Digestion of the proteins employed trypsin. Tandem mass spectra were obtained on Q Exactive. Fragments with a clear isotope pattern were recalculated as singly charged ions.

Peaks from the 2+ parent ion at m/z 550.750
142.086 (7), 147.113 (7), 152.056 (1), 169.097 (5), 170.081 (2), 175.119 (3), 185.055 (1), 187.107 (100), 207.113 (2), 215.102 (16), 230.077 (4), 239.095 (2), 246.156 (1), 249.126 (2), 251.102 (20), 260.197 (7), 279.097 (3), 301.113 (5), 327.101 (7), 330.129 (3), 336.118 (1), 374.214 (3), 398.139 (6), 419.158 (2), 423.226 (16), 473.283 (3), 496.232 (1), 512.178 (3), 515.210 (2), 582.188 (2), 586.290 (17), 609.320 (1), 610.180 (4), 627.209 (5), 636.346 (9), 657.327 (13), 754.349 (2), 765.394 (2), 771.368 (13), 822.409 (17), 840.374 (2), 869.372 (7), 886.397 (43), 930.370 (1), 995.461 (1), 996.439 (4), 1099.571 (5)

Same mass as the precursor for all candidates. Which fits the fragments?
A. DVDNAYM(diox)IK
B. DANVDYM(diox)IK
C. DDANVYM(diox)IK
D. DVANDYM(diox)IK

A, namely DVDNAYM(diox)IK.

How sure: 0.90
Assignments:
147.113,y1
187.107,a2
215.102,b2
230.077,DN internal
260.197,y2
301.113,DNA internal
327.101,YM(diox) internal
330.129,b3
398.139,AYM(diox) internal
423.226,y3
512.178,NAYM(diox) internal
515.210,b5
586.290,y4
657.327,y5
754.349,y6-NH3
771.368,y6
869.372,y7-NH3
886.397,y7